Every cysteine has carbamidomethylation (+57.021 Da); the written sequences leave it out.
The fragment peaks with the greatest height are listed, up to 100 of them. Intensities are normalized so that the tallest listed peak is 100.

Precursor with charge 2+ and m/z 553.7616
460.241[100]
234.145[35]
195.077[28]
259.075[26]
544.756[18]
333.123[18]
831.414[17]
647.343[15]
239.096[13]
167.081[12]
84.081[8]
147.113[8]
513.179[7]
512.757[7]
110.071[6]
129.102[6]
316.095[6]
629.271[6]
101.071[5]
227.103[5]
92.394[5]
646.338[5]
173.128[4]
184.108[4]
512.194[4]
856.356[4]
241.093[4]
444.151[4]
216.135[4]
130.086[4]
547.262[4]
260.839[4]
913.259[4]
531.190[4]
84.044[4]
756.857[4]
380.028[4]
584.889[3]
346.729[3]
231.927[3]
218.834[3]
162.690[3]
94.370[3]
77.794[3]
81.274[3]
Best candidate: QM[Oxidation]GQSVPESK (almost certain, 99%)
Formula: C44H75N13O18S
Explained intensity: 65%
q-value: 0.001
Peak annotations: 147.113 = y1, 234.145 = y2, 460.241 = y4, 646.338 = y6, 831.414 = y8, 333.123 = b3, 129.102 = y1-H2O, 130.086 = y1-NH3, 216.135 = y2-H2O, 259.075 = b2-NH3, 316.095 = b3-NH3, 444.151 = b4-NH3, 531.190 = b5-NH3, 629.271 = b6-H2O, 856.356 = b8-NH3, 101.071 = a1, 544.756 = parent-H2O^2, 227.103 = internal PE, 84.044 = E-H2O immonium, 84.081 = K-NH3 immonium

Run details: Sample conditions: organism: Helicobacter pylori. Digestion enzyme: trypsin.